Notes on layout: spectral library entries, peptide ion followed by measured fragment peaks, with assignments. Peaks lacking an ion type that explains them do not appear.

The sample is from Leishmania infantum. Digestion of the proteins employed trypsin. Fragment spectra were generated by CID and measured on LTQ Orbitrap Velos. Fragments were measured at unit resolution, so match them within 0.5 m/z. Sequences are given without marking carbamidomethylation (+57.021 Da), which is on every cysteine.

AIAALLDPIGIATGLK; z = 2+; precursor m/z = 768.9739
(327.34, 0.11) = b4
(412.33, 0.10) = a5
(440.28, 0.34) = b5
(441.33, 0.09) = b5 M+1
(489.41, 0.22) = y5
(553.36, 0.34) = b6
(554.35, 0.12) = b6 M+1
(641.49, 0.08) = y7-H2O or y13²⁺
(650.44, 0.08) = b7-H2O
(659.51, 0.10) = y7
(668.50, 0.39) = b7
(669.48, 0.16) = b7 M+1
(677.17, 0.21) = y14²⁺
(869.62, 0.69) = y9
(870.63, 0.33) = y9 M+1
(984.68, 1.00) = y10
(985.68, 0.50) = y10 M+1
(1048.80, 0.25) = b11
(1049.79, 0.09) = b11 M+1
(1097.76, 0.61) = y11
(1098.71, 0.35) = y11 M+1
(1119.95, 0.08) = b12
(1210.82, 0.15) = y12
(1211.84, 0.12) = y12 M+1
(1390.95, 0.09) = b15
Probability correct: 0.99

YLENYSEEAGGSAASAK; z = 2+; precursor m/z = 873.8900
(305.23, 0.11) = y3
(447.23, 0.07) = y5
(503.22, 0.09) = b4-NH3
(591.30, 0.19) = y7
(648.37, 0.62) = y8
(649.30, 0.18) = y8 M+1
(666.34, 0.16) = b5-NH3
(683.39, 0.25) = b5
(684.41, 0.14) = b5 M+1
(719.57, 0.54) = y9
(720.45, 0.20) = y9 M+1
(736.13, 0.28) = y15²⁺
(752.41, 0.08) = b6-H2O
(830.48, 0.19) = y10-H2O
(848.51, 0.46) = y10
(849.53, 0.16) = y10 M+1
(865.22, 0.31) = precursor-H2O²⁺
(977.61, 0.26) = y11
(978.49, 0.09) = y11 M+1
(1011.50, 0.17) = b8-NH3
(1012.53, 0.09) = b8-NH3 M+1
(1028.55, 0.10) = b8
(1029.61, 0.09) = b8 M+1
(1064.53, 1.00) = y12
(1065.58, 0.65) = y12 M+1
(1082.49, 0.16) = b9-NH3
(1099.56, 0.28) = b9
(1100.43, 0.11) = b9 M+1
(1209.62, 0.10) = y13-H2O
(1227.66, 0.22) = y13
(1228.68, 0.14) = y13 M+1
(1300.66, 0.08) = b12
(1341.59, 0.26) = y14
(1342.62, 0.15) = y14 M+1
(1470.68, 0.09) = y15
Probability correct: 0.90

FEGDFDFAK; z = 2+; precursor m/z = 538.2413
(249.22, 0.21) = a2
(277.23, 0.27) = b2
(449.35, 0.07) = b4
(529.04, 0.31) = precursor-H2O²⁺
(627.26, 0.09) = y5
(799.46, 1.00) = y7
(800.48, 0.37) = y7 M+1
(928.55, 0.05) = y8
Probability correct: 0.95

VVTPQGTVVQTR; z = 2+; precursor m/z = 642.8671
(300.36, 0.06) = b3
(404.32, 0.04) = y3
(493.44, 1.00) = y9²⁺
(503.30, 0.06) = y4
(543.92, 0.64) = y10²⁺
(564.33, 0.04) = b6-H2O
(582.32, 0.04) = b6
(602.42, 0.03) = y5
(634.05, 0.71) = precursor-H2O²⁺
(760.55, 0.05) = y7
(881.53, 0.02) = b9
(888.60, 0.02) = y8
(985.62, 0.21) = y9
(986.62, 0.09) = y9 M+1
(1086.64, 0.07) = y10
(1087.63, 0.04) = y10 M+1
Probability correct: 0.98

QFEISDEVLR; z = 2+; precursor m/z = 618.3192
(288.35, 0.02) = y2
(388.31, 0.05) = b3-NH3
(501.29, 0.06) = b4-NH3
(502.35, 0.02) = b4-NH3 M+1
(516.34, 0.03) = y4
(517.35, 0.01) = y4 M+1
(588.38, 0.03) = b5-NH3
(609.53, 1.00) = precursor-H2O²⁺
(631.43, 0.03) = y5
(632.56, 0.02) = y5 M+1
(718.46, 0.19) = y6
(719.52, 0.08) = y6 M+1
(831.58, 0.05) = y7
(931.54, 0.03) = b8-NH3
(932.57, 0.01) = b8-NH3 M+1
(960.57, 0.04) = y8
(961.62, 0.02) = y8 M+1
Probability correct: 0.99